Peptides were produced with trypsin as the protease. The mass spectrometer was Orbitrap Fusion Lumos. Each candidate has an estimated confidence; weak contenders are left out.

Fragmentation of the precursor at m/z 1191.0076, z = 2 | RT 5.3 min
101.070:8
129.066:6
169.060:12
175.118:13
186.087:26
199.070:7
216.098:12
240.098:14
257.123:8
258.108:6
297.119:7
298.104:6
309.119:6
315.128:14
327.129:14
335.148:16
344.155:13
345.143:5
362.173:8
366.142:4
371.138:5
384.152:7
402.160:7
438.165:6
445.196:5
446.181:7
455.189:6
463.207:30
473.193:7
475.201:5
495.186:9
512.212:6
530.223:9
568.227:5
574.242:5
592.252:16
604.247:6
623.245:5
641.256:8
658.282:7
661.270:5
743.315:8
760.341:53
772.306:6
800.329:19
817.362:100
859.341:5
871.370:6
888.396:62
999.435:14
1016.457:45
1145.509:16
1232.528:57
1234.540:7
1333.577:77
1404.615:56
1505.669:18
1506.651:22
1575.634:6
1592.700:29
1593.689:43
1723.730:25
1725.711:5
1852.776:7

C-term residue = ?
R = arginine.

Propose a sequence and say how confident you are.
  GQESQQMSTATSEQAGPAEQC[Carbamidomethyl]R - near certain

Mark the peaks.
  175.12 y1
  335.15 y2
  463.21 y3
  592.25 y4
  760.34 y6
  817.36 y7
  888.40 y8
  1016.46 y9
  1145.51 y10
  1232.53 y11
  1333.58 y12
  1404.62 y13
  1505.67 y14
  1592.70 y15
  1723.73 y16
  186.09 b2
  315.13 b3
  402.16 b4
  530.22 b5
  658.28 b6
  445.20 y3-H2O
  446.18 y3-NH3
  574.24 y4-H2O
  743.32 y6-NH3
  800.33 y7-NH3
  871.37 y8-NH3
  999.44 y9-NH3
  169.06 b2-NH3
  297.12 b3-H2O
  298.10 b3-NH3
  384.15 b4-H2O
  512.21 b5-H2O
  641.26 b6-NH3
  129.07 internal-AG
  216.10 internal-SQ
  240.10 internal-QE-H2O
  257.12 internal-QQ
  258.11 internal-QE
  327.13 internal-QES-H2O
  344.16 internal-SQQ
  345.14 internal-QES
  101.07 immonium Q

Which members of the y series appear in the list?
y1, y2, y3, y4, y6, y7, y8, y9, y10, y11, y12, y13, y14, y15 and y16.

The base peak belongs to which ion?
Peak at m/z 817.362, assigned y7: the last 7 residues (GPAEQCR), charge 1+.

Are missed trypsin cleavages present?
Zero missed sites.

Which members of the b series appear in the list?
b2, b3, b4, b5 and b6.